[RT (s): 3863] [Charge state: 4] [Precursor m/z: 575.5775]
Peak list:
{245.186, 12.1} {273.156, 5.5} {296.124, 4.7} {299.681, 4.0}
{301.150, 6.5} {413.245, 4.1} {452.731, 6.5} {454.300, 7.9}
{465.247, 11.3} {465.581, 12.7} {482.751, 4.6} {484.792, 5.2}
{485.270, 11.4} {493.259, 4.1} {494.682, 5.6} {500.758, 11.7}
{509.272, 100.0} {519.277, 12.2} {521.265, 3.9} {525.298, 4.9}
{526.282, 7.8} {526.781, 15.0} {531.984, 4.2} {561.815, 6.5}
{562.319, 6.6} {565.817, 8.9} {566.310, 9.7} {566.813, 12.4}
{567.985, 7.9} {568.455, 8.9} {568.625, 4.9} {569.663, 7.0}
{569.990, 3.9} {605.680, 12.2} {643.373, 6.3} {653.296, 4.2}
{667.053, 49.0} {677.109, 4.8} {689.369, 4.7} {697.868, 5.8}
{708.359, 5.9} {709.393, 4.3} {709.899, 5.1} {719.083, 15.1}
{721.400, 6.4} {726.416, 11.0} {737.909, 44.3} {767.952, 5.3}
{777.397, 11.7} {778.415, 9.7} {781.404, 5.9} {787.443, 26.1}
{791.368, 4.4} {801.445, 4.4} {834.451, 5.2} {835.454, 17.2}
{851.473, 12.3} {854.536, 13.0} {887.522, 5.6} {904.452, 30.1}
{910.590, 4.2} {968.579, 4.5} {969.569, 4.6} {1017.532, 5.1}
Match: SGGVAIIQVGAQTETELKEKKL
Confidence in the match: 0.90
Chemical formula: C100H175N27O34
Calculated monoisotopic mass: 2298.2795 Da
Explained intensity: 33%
Bonds covered: 8 of 21
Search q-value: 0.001
Residues the ladder does not order: S1-G2, G3-V4, A11-L22
Assignments: 667.053 y18+++, 737.909 y13++, 787.443 y14++, 719.083 y20+++, 851.473 y15++, 605.680 y16+++, 485.270 b6+, 726.416 b8+, 454.300 int(IIQV), 567.985 y15+++, 301.150 b4+, 643.373 y17+++, 273.156 a4+, 709.899 y12++ 13C, 525.298 y14+++, 709.393 y12++

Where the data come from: Organism: Chlamydomonas reinhardtii. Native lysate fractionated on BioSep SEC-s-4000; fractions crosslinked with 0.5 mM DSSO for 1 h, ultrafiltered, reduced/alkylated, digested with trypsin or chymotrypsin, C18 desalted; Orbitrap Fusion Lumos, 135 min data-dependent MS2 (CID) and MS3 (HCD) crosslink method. Recorded for this sample: run type: fraction series; strain: UTEX 90; material: whole-cell native extract; treatment: DSSO crosslinking (0.5 mM, 1 hour); extract: size exclusion chromatography fraction of native extract; fraction: SEC fraction 15. Proteins were digested with chymotrypsin. Precursors were fragmented using CID; instrument: Orbitrap Fusion Lumos.